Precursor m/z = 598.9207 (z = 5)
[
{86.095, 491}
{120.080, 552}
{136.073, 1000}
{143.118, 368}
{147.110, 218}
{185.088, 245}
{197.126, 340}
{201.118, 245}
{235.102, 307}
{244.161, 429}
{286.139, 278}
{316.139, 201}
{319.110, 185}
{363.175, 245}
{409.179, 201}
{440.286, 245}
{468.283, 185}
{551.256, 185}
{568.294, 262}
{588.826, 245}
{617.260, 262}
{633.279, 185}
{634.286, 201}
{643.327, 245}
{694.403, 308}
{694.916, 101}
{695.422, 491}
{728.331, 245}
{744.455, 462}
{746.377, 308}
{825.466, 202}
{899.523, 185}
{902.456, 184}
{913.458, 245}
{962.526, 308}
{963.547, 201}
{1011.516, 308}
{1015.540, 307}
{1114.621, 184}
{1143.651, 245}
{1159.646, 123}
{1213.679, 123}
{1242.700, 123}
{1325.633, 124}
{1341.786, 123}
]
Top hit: YDPSIGIYGLDFYVVLGRPGFSIADKK
Estimated confidence: low
Annotation:
[
{86.095, 491} (immonium L/I)
{120.080, 552} (immonium F)
{136.073, 1000} (immonium Y)
{143.118, 368} (?)
{147.110, 218} (y1+)
{185.088, 245} (?)
{197.126, 340} (?)
{201.118, 245} (?)
{235.102, 307} (?)
{244.161, 429} (?)
{286.139, 278} (int GLD)
{316.139, 201} (?)
{319.110, 185} (?)
{363.175, 245} (?)
{409.179, 201} (?)
{440.286, 245} (?)
{468.283, 185} (?)
{551.256, 185} (?)
{568.294, 262} (?)
{588.826, 245} (?)
{617.260, 262} (?)
{633.279, 185} (b6+)
{634.286, 201} (?)
{643.327, 245} (?)
{694.403, 308} (y13++)
{694.916, 101} (?)
{695.422, 491} (?)
{728.331, 245} (?)
{744.455, 462} (?)
{746.377, 308} (b7+)
{825.466, 202} (y15++)
{899.523, 185} (?)
{902.456, 184} (?)
{913.458, 245} (?)
{962.526, 308} (y9+)
{963.547, 201} (?)
{1011.516, 308} (?)
{1015.540, 307} (?)
{1114.621, 184} (?)
{1143.651, 245} (?)
{1159.646, 123} (?)
{1213.679, 123} (?)
{1242.700, 123} (?)
{1325.633, 124} (?)
{1341.786, 123} (?)
]

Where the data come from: The biological material was derived from Homo sapiens. Sample details: material: induced pluripotent stem cells; strain: 32R1-P32. Peptides were produced with trypsin as the protease. Instrument | TripleTOF 5600.